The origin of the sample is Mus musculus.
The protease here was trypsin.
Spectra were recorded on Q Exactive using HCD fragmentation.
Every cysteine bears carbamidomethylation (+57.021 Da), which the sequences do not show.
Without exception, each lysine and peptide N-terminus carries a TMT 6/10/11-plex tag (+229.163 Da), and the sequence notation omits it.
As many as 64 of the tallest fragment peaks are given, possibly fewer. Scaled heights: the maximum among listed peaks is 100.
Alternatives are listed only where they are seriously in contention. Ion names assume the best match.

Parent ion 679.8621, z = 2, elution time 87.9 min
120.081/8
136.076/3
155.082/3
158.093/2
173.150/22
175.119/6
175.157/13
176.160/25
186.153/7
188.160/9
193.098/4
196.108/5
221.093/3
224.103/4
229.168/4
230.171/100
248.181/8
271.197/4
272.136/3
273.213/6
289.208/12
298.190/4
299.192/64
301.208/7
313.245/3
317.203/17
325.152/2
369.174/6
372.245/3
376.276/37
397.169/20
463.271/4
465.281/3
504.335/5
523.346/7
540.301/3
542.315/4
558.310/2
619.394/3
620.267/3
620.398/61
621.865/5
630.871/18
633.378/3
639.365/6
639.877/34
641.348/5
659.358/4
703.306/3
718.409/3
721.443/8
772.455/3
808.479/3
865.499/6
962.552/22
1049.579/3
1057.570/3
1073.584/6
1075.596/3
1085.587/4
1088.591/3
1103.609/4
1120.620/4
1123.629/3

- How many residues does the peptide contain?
  A total of 8 residues.

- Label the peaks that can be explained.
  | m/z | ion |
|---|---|
| 376.28 | y1 +K |
| 523.35 | y2 +F |
| 620.40 | y3 +P |
| 721.44 | y4 +T |
| 808.48 | y5 +S |
| 865.50 | y6 +G |
| 962.55 | y7 +P |
| 397.17 | b1 +S[Phospho] |
| 540.30 | b4-H3PO4 |
| 620.27 | b4-H2O |
| 641.35 | b5-H3PO4 |
| 369.17 | a1 |
| 630.87 | p-H3PO4++ |
| 120.08 | imm F |
| 230.17 | intact tag |

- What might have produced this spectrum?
  S[Phospho]PGSTPFK (very high)

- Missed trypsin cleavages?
  Count: 0.